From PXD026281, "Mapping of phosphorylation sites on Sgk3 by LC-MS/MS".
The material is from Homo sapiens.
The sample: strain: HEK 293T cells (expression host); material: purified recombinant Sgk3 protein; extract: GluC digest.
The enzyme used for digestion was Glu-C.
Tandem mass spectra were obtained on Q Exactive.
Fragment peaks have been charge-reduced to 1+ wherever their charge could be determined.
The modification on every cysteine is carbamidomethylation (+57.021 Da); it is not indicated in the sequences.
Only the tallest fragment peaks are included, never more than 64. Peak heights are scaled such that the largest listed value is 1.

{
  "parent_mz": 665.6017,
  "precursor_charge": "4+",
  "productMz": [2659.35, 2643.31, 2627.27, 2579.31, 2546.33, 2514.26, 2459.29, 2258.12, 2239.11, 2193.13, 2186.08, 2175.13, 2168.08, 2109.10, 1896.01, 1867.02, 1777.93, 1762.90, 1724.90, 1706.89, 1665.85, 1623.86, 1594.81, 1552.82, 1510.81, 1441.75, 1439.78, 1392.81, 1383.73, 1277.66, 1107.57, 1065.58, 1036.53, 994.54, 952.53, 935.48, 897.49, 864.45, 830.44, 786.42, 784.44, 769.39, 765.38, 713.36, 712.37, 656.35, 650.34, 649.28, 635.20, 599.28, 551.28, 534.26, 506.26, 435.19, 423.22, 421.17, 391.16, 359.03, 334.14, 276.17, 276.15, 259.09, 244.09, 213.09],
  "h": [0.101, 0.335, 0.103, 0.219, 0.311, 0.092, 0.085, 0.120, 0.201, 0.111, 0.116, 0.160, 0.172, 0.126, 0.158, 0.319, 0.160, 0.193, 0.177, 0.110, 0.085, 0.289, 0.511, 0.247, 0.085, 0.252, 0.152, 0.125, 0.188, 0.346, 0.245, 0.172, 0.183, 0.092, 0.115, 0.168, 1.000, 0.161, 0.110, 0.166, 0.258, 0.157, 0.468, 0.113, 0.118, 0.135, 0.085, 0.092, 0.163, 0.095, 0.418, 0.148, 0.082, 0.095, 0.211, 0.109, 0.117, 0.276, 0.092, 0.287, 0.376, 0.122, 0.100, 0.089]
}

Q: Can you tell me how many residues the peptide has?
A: 26 amino acid residues.

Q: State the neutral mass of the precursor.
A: From (m/z − 1.00728) × 4 we get 2658.378 Da.

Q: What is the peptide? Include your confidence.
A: (+42.01)-ASGNARIGKPAPDFKATAVVDGAFKE
Estimated confidence: 0.99

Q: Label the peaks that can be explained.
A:
y_2: 276.15
y_3: 423.22
y_5: 551.28
y_7: 765.38
y_8: 864.45
y_9: 935.48
y_10: 1036.53
y_11: 1107.57
y_15: 1594.81
y_16: 1665.85
y_17: 1762.90
y_24: 2459.29
y_25: 2546.33
b_6: 599.28
b_7: 712.37
b_8: 769.39
b_9: 897.49
b_10: 994.54
b_11: 1065.58
b_13: 1277.66
b_15: 1552.82
b_16: 1623.86
b_17: 1724.90
b_21: 2109.10
y_5-NH3: 534.26
y_6-NH3: 649.28
b_17-H2O: 1706.89
b_18-H2O: 1777.93
internal PD: 213.09
internal DGA: 244.09
internal FK: 276.17
internal DGAF: 391.16

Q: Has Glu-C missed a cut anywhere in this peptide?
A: No site was missed.

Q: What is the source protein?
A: Peroxiredoxin-2 (PRDX2, P32119), residues 2 to 27.

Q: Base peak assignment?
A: At m/z 897.49: b_9, corresponding to the first 9 residues (ASGNARIGK), charge 1+.